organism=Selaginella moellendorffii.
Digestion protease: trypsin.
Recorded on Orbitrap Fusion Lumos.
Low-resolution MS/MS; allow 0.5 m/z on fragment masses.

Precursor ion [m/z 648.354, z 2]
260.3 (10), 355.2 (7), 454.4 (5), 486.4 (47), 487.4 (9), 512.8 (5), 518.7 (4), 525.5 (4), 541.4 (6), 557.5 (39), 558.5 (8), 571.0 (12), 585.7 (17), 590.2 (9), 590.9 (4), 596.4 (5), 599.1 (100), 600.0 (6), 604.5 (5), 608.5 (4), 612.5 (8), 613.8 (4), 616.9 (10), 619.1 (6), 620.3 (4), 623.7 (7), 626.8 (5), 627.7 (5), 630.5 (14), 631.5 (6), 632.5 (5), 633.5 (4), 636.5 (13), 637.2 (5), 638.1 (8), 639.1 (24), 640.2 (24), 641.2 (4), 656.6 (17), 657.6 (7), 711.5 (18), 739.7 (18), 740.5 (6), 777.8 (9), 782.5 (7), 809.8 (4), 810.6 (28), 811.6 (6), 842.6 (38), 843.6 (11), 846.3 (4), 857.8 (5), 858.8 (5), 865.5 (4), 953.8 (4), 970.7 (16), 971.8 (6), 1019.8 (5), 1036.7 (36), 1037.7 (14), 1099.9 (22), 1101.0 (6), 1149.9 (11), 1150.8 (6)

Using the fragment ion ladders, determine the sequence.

Precursor: m/z 648.354; charge: 2+; neutral mass: 1294.693 Da.

The y series is read from the C-terminus and starts from water plus a proton (19.018):
y2 260.3: +241.3 = a mass that would fit K/Q + L/I
y4 486.4: +226.1 = a mass that would fit E + P, or L/I + L/I
y5 557.5: +71.1 = A
y6 656.6: +99.1 = V
y7 842.6: +186.0 = W
y8 970.7: +128.1 = K/Q
y9 1099.9: +129.2 = E
From the final y ion to the whole peptide (MH+): 195.8 = a mass that would fit P + V

The b ladder begins at 1.007 (a proton) and is read from the N-terminus:
b ion 454.4: +453.4 = an unresolved gap
b ion 739.7: +285.3 = a mass that would fit E + R, or V + W
b ion 810.6: +70.9 = A
b ion 1036.7: +226.1 = a mass that would fit E + P, or L/I + L/I
b ion 1149.9: +113.2 = L/I
Mass difference, last b ion to MH+ minus H2O: 127.8 = K/Q

Sequence with mass gaps: [195.8 Da]E(K/Q)WVA[226.1 Da]L(K/Q). Read L as L or I.

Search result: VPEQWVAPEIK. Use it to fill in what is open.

VP accounts for the 195.8 gap (calc. 196.121).
PE accounts for the 226.1 gap (calc. 226.095).
Its calculated mass is 1294.692 Da, and the precursor gives 1294.693.

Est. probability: 99%
Assignments:
mz,ion
260.3,y2+
454.4,b4+
486.4,y4+
487.4,y4+ iso1
557.5,y5+
558.5,y5+ iso1
590.2,y10-H2O++
599.1,y10++
612.5,a5+
656.6,y6+
657.6,y6+ iso1
711.5,a6+
739.7,b6+
740.5,b6+ iso1
810.6,b7+
811.6,b7+ iso1
842.6,y7+
843.6,y7+ iso1
953.8,y8-NH3+
970.7,y8+
971.8,y8+ iso1
1019.8,b9-NH3+
1036.7,b9+
1037.7,b9+ iso1
1099.9,y9+
1101.0,y9+ iso1
1149.9,b10+
1150.8,b10+ iso1